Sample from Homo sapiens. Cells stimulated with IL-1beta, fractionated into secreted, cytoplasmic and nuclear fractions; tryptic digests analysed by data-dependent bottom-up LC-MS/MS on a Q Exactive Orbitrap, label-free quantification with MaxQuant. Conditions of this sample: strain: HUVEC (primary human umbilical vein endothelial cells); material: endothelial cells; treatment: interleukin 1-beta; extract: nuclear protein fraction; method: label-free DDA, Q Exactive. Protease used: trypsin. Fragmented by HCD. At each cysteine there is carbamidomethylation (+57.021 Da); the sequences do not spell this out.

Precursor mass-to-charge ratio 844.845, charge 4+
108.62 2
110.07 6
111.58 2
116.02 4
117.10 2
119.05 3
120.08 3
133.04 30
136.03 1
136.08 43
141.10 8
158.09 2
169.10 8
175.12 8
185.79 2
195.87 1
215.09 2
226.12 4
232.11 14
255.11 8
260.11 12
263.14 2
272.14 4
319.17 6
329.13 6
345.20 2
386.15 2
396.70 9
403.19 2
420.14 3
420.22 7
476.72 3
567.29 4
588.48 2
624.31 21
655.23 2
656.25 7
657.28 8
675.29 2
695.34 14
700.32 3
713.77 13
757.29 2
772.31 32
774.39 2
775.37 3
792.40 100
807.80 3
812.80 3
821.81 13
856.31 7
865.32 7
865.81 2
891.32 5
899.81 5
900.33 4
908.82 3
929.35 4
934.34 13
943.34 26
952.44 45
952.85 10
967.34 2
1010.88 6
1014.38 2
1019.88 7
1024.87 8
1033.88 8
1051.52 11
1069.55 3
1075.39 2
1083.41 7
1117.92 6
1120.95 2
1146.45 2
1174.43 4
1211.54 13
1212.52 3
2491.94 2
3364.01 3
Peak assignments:
y_1	175.12
y_3	319.17
y_4	420.22
y_5	567.29
y_6	624.31
y_7	695.34
y_8	792.40
y_8++	396.70
y_9	952.44
y_9++	476.72
y_10	1051.52
y_11	1211.54
b_2	272.14
b_5	657.28
b_6	772.31
b_10	1174.43
b_11++	656.25
b_12++	713.77
b_13++	757.29
b_14++	821.81
b_15++	865.32
b_16++	908.82
b_18++	1033.88
b_19++	1083.41
y_1-NH3	158.09
y_4-NH3	403.19
y_8-H2O	774.39
y_8-NH3	775.37
b_2-NH3	255.11
b_14-H2O++	812.80
b_15-H2O++	856.31
b_16-NH3++	900.33
b_17-H2O++	943.34
b_18-H2O++	1024.87
a_10	1146.45
PA-CO internal	141.10
PA internal	169.10
PAG internal	226.12
VC-CO internal	232.11
VC internal	260.11
YV internal	263.14
CPA internal	329.13
PCQ internal	386.15
CVC internal	420.14
H immonium	110.07
F immonium	120.08
C(cam) immonium	133.04
Y immonium	136.08
ID: DRPCQN[+0.9840]GGQCHDSESSSYVCVCPAGFTGSR (prob. 98%)
Modified residues: deamidation on N6; Chemical formula: C133H202N44O52S4; Theoretical neutral mass: 3375.3398 Da; Share of listed intensity explained: 83%; Bond coverage: 21 of 29; Observed mass: 3375.351 Da